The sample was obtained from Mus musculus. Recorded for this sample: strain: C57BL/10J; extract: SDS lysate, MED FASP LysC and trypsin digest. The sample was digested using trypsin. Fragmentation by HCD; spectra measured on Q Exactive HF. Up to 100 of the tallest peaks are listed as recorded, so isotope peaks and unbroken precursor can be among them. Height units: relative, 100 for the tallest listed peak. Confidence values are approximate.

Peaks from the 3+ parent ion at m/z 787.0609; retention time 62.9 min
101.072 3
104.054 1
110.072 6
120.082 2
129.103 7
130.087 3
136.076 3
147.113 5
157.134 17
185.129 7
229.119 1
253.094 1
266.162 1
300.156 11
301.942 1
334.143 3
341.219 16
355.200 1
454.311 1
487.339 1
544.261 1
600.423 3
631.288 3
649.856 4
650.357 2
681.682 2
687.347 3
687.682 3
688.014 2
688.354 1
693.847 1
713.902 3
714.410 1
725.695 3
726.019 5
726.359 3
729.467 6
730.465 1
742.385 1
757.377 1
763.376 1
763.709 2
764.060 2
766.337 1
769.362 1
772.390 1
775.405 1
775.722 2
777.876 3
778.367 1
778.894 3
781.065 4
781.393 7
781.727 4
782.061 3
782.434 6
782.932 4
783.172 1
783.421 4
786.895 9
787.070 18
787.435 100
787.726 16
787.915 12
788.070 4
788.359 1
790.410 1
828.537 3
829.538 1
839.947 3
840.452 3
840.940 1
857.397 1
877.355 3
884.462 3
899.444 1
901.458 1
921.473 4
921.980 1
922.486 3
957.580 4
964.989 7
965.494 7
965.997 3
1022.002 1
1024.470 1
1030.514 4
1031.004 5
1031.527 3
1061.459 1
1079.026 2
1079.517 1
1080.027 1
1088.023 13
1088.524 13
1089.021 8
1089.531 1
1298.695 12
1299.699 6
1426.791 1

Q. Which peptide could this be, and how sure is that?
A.
- ALDMSYDHKPEDEVELARIK 99%

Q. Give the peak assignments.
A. y1 (147.113) | y4 (487.339) | y5 (600.423) | y6 (729.467) | y7 (828.537) | y8 (957.580) | y11 (1298.695) | y11²⁺ (649.856) | y12 (1426.791) | y12²⁺ (713.902) | y13²⁺ (782.434) | y14²⁺ (839.947) | y15²⁺ (921.473) | y16²⁺ (964.989) | y17²⁺ (1030.514) | y17³⁺ (687.347) | y18²⁺ (1088.023) | b2 (185.129) | b3 (300.156) | b9 (1061.459) | b13²⁺ (766.337) | y1-H2O (129.103) | y1-NH3 (130.087) | y17-NH3²⁺ (1022.002) | y18-H2O²⁺ (1079.026) | a2 (157.134) | precursor-H2O³⁺ (781.065) | precursor-NH3³⁺ (781.393) | LD internal (229.119) | DH internal (253.094) | HK internal (266.162) | KPE internal (355.200) | Imm-M (104.054) | Imm-H (110.072) | Imm-Y (136.076) | y11²⁺ M+1 (650.357) | y17³⁺ M+1 (687.682) | y17³⁺ M+2 (688.014) | y17³⁺ M+3 (688.354) | y12²⁺ M+1 (714.410) | y6 M+1 (730.465) | precursor-NH3³⁺ M+1 (781.727) | precursor-NH3³⁺ M+2 (782.061) | y13²⁺ M+1 (782.932) | y7 M+1 (829.538) | y14²⁺ M+1 (840.452) | y15²⁺ M+1 (921.980) | y15²⁺ M+2 (922.486) | y16²⁺ M+1 (965.494) | y16²⁺ M+2 (965.997) | y18²⁺ M+1 (1088.524) | y18²⁺ M+2 (1089.021) | y18²⁺ M+3 (1089.531) | y11 M+1 (1299.699)